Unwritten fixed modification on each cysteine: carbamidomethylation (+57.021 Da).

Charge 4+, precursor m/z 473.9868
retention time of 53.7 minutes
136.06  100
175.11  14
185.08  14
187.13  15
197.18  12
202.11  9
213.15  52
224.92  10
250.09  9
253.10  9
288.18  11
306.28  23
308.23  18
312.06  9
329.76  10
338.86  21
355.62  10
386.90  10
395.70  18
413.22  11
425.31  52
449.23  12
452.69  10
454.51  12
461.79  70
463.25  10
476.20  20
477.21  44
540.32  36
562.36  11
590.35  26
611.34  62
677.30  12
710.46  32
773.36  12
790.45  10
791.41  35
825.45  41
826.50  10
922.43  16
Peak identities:
175.11 → y(1) +R
288.18 → y(2) +L
425.31 → y(3) +H
213.15 → y(3)^2
540.32 → y(4) +D
611.34 → y(5) +A
306.28 → y(5)^2
710.46 → y(6) +V
825.45 → y(7) +D
413.22 → y(7)^2
922.43 → y(8) +P
461.79 → y(8)^2
308.23 → y(8)^3
476.20 → b(4)-H2O
590.35 → b(5)-NH3
790.45 → b(7)-H2O
791.41 → b(7)-NH3
477.21 → b(4)-NH3 or b(8)-H2O^2
677.30 → b(12)^2 or b(6)-NH3
136.06 → imm Y
Top candidate: QLDHLSNYPDVADHLR [very strong]
Elemental formula: C82H125N25O27; Precursor error: +0.2 ppm; Intensity explained: 74%; Bond coverage: 8 of 15; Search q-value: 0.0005; Observed mass: 1891.918 Da

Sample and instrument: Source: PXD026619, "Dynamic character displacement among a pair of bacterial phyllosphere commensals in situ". The study covers Rhizobium sp. Leaf68 and Sphingomonas sp. Leaf257. Protease for the digest: trypsin. Acquired on Orbitrap Fusion with HCD. MS2 resolution: low (0.5 m/z tolerance).